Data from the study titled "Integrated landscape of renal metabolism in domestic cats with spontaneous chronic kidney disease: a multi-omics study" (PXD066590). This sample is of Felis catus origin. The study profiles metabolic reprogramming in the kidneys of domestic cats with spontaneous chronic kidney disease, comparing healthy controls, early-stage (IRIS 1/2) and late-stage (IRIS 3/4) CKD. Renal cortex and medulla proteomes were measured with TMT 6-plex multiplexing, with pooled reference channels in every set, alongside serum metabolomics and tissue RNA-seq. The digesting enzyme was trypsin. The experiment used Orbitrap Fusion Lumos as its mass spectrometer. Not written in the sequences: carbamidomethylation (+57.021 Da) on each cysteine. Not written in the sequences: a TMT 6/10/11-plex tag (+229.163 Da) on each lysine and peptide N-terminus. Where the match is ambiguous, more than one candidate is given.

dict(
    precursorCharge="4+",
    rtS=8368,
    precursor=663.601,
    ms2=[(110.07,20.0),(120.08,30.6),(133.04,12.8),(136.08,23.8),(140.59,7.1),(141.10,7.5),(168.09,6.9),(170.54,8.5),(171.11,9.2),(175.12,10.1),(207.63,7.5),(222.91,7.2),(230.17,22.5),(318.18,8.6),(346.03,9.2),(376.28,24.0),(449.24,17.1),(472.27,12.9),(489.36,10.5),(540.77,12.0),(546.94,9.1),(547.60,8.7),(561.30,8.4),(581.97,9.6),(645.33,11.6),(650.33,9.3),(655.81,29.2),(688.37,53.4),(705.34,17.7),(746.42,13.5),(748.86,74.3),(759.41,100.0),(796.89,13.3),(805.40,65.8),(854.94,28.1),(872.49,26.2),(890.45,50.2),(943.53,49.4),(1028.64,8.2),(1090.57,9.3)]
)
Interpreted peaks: y1 +R 175.12, y9(2+) 540.77, y11(2+) +TE 655.81, y12(2+) +V 705.34, y13(2+) +S 748.86, y14(2+) +L 805.40, y15(2+) +V 854.94, y16(2+) +A 890.45, b4 688.37, b5 +A 759.41, b6 +I 872.49, b7 +A 943.53, y14-NH3(2+) 796.89, int(AV) 171.11, imm. H 110.07, whole tag 230.17
Matches:
1) TIEDAIAVLSVTEEAADRHPER (confidence 90%)
Modifications: only the fixed ones | Explained intensity: 67% | Bond coverage: 10 of 21 | Neutral mass: 2650.375 Da | Order not shown by the fragments: T1-D4, T12-E13, E14-E21